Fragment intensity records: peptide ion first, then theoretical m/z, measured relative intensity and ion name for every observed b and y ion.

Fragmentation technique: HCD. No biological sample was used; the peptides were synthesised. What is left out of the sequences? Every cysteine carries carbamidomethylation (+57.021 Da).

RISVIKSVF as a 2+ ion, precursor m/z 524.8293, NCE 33
166.086[609] <y_1>
265.155[220] <y_2>
349.240[20] <b_6++>
357.224[30] <b_3>
392.756[539] <b_7++>
442.290[430] <b_8++>
456.293[260] <b_4>
480.282[110] <y_4>
569.377[939] <b_5>
697.472[999] <b_6>
784.504[260] <b_7>

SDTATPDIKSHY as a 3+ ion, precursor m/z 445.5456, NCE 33
182.081[220] <y_1>
203.066[460] <b_2>
267.637[30] <y_4++>
304.114[80] <b_3>
319.140[290] <y_2>
324.179[300] <y_5++>
381.693[70] <y_6++>
406.172[390] <y_3>
430.219[999] <y_7++>
480.743[260] <y_8++>
516.261[50] <y_9++>
534.267[430] <y_4>
566.785[20] <y_10++>
647.351[310] <y_5>
762.378[280] <y_6>
859.431[659] <y_7>
960.479[90] <y_8>
1031.516[10] <y_9>

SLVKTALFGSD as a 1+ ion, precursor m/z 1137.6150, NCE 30
201.123[639] <b_2>
221.077[60] <y_2>
300.192[380] <b_3>
425.167[130] <y_4>
428.287[210] <b_4>
529.334[679] <b_5>
600.372[999] <b_6>
710.336[130] <y_7>
713.456[669] <b_7>
838.430[490] <y_8>
860.524[569] <b_8>
917.545[260] <b_9>
937.499[160] <y_9>
1004.578[190] <b_10>

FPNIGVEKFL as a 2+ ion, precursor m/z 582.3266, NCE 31
132.102[70] <y_1>
245.128[280] <b_2>
279.170[460] <y_2>
359.171[360] <b_3>
407.265[200] <y_3>
443.245[190] <b_8++>
472.255[250] <b_4>
508.792[999] <y_9++>
516.779[230] <b_9++>
529.277[50] <b_5>
536.308[140] <y_4>
628.345[170] <b_6>
635.376[40] <y_5>
692.398[589] <y_6>
757.388[180] <b_7>
805.482[180] <y_7>
885.483[300] <b_8>
919.525[330] <y_8>
1016.578[120] <y_9>
1032.551[40] <b_9>